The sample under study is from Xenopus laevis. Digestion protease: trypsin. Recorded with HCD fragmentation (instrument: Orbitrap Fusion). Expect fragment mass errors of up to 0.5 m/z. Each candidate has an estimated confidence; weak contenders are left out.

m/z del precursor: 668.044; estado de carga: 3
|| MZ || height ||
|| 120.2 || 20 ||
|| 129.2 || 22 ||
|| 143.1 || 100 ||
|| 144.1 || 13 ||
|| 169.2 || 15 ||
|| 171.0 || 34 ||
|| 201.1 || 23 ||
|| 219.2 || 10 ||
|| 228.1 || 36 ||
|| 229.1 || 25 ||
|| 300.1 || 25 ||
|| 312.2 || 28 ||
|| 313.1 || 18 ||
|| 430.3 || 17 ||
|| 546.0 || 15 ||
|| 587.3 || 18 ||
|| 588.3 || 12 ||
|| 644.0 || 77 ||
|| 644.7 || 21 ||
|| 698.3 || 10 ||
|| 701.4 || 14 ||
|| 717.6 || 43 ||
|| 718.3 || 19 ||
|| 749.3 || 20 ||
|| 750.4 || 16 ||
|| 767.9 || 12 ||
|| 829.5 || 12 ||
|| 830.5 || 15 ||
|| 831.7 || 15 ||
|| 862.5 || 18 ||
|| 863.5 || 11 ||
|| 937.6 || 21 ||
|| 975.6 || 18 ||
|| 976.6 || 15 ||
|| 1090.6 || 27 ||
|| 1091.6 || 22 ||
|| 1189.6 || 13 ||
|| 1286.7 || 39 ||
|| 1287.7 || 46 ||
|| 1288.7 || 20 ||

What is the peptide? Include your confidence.
1. GLGIEVFPVDLIYRPWK - 0.99

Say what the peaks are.
a2 = 143.1, y10(2+) = 644.0, y11(2+) = 717.6, y10 = 1286.7, b3 = 228.1, b2 = 171.0, y8 = 1090.6, y8 13C = 1091.6, y5 = 749.3, imm. F = 120.2, y6 = 862.5, y7 = 975.6, y3 = 430.3, y13(2+) = 831.7, y8(2+) = 546.0, y9 = 1189.6, y6 13C = 863.5, b7-18 = 698.3